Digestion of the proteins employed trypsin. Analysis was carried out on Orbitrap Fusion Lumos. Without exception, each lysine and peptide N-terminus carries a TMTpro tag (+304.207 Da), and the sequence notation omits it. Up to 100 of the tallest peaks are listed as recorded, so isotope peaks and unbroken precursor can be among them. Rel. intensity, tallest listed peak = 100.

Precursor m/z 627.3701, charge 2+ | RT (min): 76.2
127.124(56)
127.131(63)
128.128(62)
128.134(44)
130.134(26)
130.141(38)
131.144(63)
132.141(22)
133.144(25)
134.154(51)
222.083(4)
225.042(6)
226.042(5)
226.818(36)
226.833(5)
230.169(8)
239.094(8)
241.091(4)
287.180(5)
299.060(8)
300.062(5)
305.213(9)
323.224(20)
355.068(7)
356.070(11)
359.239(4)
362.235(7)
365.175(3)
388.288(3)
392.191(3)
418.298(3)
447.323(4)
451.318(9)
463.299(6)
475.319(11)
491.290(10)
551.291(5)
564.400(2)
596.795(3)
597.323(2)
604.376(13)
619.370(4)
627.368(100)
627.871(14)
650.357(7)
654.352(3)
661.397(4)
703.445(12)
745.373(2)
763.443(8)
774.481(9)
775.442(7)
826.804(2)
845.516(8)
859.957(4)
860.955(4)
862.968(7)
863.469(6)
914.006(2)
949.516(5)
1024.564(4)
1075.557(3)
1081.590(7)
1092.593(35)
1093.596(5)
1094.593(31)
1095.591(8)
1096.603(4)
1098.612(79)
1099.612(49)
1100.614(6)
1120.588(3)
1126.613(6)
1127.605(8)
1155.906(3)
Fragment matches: y5 (551.291) | y6 (650.357) | y7 (763.443) | b1 (491.290) | b2 (604.376) | b3 (703.445) | b4 (774.481) | b5 (845.516) | y3-17 (392.191) | a1 (463.299) | p(2+) (627.368) | tag ion (305.213) | reporter (127.124) | reporter (127.131) | reporter (128.128) | reporter (128.134) | reporter (130.134) | reporter (130.141) | reporter (131.144) | reporter (132.141) | reporter (133.144) | reporter (134.154) | p(2+) isotope (627.871)
Best hit: WLVAAYAR
Estimated confidence: 0.98
Alternatives: none
Mods: only the fixed ones; Chemical formula: C54[13C]7H93N13[15N]2O13; Matched intensity: 57%; Bonds covered: 5 of 7; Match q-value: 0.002; Neutral mass: 1252.726 Da; Stretches of unproven order: Y6-R8